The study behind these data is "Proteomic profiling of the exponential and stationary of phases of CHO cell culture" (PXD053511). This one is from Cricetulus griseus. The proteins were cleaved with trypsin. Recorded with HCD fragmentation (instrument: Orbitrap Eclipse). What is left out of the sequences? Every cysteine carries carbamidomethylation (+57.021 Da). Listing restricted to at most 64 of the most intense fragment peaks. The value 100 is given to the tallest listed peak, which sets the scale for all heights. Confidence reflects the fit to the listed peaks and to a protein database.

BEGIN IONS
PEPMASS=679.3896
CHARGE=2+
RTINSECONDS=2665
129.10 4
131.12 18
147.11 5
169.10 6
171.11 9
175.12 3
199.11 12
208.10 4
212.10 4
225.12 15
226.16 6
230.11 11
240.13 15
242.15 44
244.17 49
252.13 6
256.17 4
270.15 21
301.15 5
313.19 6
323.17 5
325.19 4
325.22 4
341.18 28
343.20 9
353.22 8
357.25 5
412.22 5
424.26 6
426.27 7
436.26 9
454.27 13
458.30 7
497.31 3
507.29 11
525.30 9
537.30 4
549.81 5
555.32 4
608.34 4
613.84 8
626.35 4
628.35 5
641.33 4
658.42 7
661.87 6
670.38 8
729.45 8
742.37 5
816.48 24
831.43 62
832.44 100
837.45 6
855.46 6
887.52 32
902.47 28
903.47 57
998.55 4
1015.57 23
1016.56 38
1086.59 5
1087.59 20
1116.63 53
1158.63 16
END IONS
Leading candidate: LQTQASATVTIPK (confidence 99%)
Molecular formula: C59H104N16O20 | Precursor mass error: +2.5 ppm | Share of listed intensity explained: 34% | Cleavages seen: 10 of 12 | Order not shown by the fragments: L1-Q2, T8-V9
Peak assignments:
y1: 147.11
y2: 244.17
y3: 357.25
y4: 458.30
y6: 658.42
y7: 729.45
y8: 816.48
y9: 887.52
y11: 1116.63
b2: 242.15
b3: 343.20
y1-H2O: 129.10
y2-H2O: 226.16
y10-NH3: 998.55
y11-H2O^2+: 549.81
y12-H2O^2+: 613.84
b2-NH3: 225.12
b3-H2O: 325.19
prec-H2O^2+: 670.38
int. ASA-H2O: 212.10
int. ASA: 230.11
int. TQA: 301.15
Looks chimeric with: TPAALAPSNLSSAR, 2+, precursor 678.37. Ions: y1 175.12, b2 199.11, b3 270.15, b4 341.18, b5 454.27, b6 525.30, y8 831.43, y9 902.47, y11 1086.59